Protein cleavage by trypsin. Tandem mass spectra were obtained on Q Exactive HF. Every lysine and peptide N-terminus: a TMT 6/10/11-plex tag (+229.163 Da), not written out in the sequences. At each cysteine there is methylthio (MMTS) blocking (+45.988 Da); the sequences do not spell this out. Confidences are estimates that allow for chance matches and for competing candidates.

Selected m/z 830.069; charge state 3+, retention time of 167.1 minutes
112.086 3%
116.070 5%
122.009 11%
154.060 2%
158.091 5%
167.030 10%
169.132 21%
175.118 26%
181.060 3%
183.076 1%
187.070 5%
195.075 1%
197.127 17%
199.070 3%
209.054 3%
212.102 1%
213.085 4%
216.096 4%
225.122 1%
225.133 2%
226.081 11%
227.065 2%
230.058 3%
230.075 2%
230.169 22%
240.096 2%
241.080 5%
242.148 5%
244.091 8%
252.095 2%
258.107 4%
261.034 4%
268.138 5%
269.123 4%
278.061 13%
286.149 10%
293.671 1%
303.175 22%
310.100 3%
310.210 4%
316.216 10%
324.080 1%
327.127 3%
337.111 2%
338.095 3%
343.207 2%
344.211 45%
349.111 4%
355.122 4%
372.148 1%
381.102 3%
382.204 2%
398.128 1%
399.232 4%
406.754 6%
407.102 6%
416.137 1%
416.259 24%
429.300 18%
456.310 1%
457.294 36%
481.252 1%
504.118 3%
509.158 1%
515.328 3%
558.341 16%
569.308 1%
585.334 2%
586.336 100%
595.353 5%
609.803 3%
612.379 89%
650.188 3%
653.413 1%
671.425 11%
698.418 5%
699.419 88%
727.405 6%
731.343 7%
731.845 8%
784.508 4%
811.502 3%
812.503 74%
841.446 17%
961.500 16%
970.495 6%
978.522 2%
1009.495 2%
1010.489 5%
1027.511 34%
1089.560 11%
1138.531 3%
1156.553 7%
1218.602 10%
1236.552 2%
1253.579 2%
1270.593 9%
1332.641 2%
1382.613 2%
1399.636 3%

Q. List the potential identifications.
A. NIELICQENEGENDPVLQR
ID confidence: 99%
Also possible: none close

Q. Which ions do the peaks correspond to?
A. 175.118 is y1; 303.175 is y2; 416.259 is y3; 515.328 is y4; 612.379 is y5; 727.405 is y6; 841.446 is y7; 970.495 is y8; 1027.511 is y9; 1156.553 is y10; 1270.593 is y11; 1399.636 is y12; 344.211 is b1; 457.294 is b2; 586.336 is b3; 699.419 is b4; 812.503 is b5; 961.500 is b6; 1089.560 is b7; 1218.602 is b8; 1332.641 is b9; 158.091 is y1-NH3; 286.149 is y2-NH3; 399.232 is y3-NH3; 595.353 is y5-NH3; 1009.495 is y9-H2O; 1010.489 is y9-NH3; 1138.531 is y10-H2O; 1382.613 is y12-NH3; 569.308 is b3-NH3; 316.216 is a1; 429.300 is a2; 558.341 is a3; 671.425 is a4; 784.508 is a5; 169.132 is internal PV-CO; 187.070 is internal EG; 197.127 is internal PV; 213.085 is internal DP; 216.096 is internal EN-CO; 226.081 is internal EN-H2O; 230.075 is internal ND; 240.096 is internal QE-H2O; 242.148 is internal LQ; 244.091 is internal EN; 258.107 is internal QE; 278.061 is internal CQ; 310.210 is internal PVL; 327.127 is internal NDP; 372.148 is internal QEN; 407.102 is internal CQE; 416.137 is internal GEND; 112.086 is imm R-NH3; 230.169 is cleaved tag

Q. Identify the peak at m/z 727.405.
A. For m/z 727.405, the assignment is y6: the last 6 residues (DPVLQR), charge 1+.

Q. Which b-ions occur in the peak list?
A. b1, b2, b3, b4, b5, b6, b7, b8 and b9.

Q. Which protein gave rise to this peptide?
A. Microtubule-associated protein RP/EB family member 1 (Mapre1, Q61166, Mus musculus), residues 223 to 241 (shared; other genes: 1).

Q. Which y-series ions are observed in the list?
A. y1, y2, y3, y4, y5, y6, y7, y8, y9, y10, y11 and y12.